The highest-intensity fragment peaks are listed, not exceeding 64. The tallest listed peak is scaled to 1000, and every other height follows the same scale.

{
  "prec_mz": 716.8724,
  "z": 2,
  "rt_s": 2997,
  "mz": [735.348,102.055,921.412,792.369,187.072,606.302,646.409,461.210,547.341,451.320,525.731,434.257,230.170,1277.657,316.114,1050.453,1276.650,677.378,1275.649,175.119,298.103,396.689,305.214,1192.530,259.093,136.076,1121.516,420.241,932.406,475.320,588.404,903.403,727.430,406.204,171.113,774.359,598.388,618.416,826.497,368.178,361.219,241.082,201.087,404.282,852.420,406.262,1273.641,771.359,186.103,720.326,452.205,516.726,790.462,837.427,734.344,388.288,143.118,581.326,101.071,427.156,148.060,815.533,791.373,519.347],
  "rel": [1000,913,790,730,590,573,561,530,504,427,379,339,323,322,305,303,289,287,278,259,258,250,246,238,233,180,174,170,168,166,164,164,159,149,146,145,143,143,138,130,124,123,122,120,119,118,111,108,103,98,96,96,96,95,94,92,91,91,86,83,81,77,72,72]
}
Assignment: (+304.21)-FEYQAEVSR
Probability correct: 90%
Formula: C58[13C]7H98N14[15N]2O20
Explained intensity: 13%
Peak identities: 101.07: immonium Q, 102.06: immonium E, 136.08: immonium Y, 175.12: y(1), 305.21: intact tag, 361.22: y(3), 581.33: b(2), 852.42: y(7)

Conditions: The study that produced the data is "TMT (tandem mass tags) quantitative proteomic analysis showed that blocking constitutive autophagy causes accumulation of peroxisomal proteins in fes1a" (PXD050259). Material from Arabidopsis thaliana was analysed. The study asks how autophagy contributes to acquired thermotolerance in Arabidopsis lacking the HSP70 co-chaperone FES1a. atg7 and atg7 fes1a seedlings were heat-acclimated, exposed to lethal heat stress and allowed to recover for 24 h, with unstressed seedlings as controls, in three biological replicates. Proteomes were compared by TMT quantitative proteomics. Recorded for this sample: material: seedlings; medium: MS solid medium. Protein cleavage by trypsin. Mass spectrometer Q Exactive HF, fragmentation HCD.